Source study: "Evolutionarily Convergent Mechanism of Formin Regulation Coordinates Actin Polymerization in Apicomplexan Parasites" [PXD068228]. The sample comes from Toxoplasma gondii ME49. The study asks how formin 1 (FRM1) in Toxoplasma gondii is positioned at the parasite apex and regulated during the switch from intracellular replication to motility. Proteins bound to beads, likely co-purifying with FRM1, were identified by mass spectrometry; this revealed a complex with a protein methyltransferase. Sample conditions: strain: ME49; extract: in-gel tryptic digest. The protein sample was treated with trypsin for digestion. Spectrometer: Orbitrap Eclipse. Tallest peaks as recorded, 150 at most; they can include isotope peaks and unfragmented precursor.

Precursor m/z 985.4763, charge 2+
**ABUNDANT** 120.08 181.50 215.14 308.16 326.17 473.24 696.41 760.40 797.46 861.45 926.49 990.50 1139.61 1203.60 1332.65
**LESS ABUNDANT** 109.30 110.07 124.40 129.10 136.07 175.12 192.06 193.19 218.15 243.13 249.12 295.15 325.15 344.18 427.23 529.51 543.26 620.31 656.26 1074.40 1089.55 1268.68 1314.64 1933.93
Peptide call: ELTFFENVETPM(+15.99)AGAVAK (90%)
Modified residues: oxidation on M12; Molecular formula: C88H136N20O29S; Precursor mass error: -6.2 ppm; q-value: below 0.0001; From protein: DEAD/DEAH box helicase domain-containing protein (TGME49_294350, A0A125YTI6); Residues: 1674-1691; Species: Toxoplasma gondii; Neutral mass: 1968.938 Da; Residues whose order the peaks leave open: E1-L2, P11-V16, A17-K18
Fragment matches: immonium F = 120.08; y1-18 = 129.10; a2 = 215.14; y2 = 218.15; b2 = 243.13; internal TF = 249.12; internal FF = 295.15; b3-18 = 326.17; b3 = 344.18; b4-18 = 473.24; internal PM(+15.99)AGAV = 543.26; b5-18 = 620.31; y8-64 = 696.41; y8 = 760.40; y9-64 = 797.46; y9 = 861.45; y10-64 = 926.49; y10 = 990.50; y11 = 1089.55; y12-64 = 1139.61; y12 = 1203.60; y13-18 = 1314.64; y13 = 1332.65